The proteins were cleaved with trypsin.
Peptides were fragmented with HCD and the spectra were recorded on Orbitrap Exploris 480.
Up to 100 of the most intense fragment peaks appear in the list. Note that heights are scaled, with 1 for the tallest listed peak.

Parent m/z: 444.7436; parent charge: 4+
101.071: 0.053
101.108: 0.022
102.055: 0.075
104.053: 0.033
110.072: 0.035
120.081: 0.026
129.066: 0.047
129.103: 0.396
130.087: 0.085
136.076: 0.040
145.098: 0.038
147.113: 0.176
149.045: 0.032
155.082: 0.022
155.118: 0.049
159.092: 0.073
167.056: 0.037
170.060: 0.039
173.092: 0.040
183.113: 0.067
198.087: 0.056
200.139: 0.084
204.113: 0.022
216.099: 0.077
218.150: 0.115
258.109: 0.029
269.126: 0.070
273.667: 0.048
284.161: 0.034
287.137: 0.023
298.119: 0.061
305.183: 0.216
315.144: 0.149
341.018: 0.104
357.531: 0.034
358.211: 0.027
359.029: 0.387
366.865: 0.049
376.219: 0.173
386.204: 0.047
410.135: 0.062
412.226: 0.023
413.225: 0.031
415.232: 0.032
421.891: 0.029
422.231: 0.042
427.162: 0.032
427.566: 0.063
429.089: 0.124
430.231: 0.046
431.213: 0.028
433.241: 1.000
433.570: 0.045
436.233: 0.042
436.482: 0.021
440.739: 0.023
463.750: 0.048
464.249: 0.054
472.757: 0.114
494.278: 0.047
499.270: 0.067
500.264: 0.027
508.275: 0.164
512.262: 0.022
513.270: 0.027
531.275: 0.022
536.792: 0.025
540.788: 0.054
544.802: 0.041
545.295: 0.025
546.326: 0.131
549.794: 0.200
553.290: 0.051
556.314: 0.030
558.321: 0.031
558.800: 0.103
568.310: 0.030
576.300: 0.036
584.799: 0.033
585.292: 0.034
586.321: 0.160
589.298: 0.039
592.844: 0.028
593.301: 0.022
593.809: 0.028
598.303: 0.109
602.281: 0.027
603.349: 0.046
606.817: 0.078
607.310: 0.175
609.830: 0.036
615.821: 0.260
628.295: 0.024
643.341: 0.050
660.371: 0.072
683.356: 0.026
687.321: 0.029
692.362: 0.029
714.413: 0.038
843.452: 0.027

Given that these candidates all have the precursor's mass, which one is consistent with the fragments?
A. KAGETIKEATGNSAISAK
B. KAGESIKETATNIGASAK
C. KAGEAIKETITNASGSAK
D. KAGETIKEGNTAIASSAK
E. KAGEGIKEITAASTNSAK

KAGESIKETATNIGASAK, choice B. Matched ions (b and y): 6 for A, 18 for B, 7 for C, 6 for D and 8 for E.

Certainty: very strong
Peak labels: {"147.113": "y1", "218.150": "y2", "305.183": "y3", "376.219": "y4", "433.241": "y5", "546.326": "y6", "273.667": "y6++", "660.371": "y7", "200.139": "b2", "386.204": "b4", "586.321": "b6", "714.413": "b7", "843.452": "b8", "422.231": "b8++", "472.757": "b9++", "508.275": "b10++", "558.800": "b11++", "615.821": "b12++", "129.103": "y1-H2O", "130.087": "y1-NH3", "358.211": "y4-H2O", "415.232": "y5-H2O", "643.341": "y7-NH3", "183.113": "b2-NH3", "568.310": "b6-H2O", "413.225": "b8-H2O++", "463.750": "b9-H2O++", "499.270": "b10-H2O++", "549.794": "b11-H2O++", "606.817": "b12-H2O++", "607.310": "b12-NH3++", "692.362": "b14-NH3++", "101.108": "a1", "101.071": "int. AG-CO", "129.066": "int. AG", "145.098": "int. TA-CO", "155.082": "int. TA-H2O", "173.092": "int. TA", "198.087": "int. TN-H2O", "216.099": "int. TN", "258.109": "int. AGE", "269.126": "int. ATN-H2O", "287.137": "int. ATN", "430.231": "int. KETA", "102.055": "imm E", "464.249": "b9-H2O++ 13C"}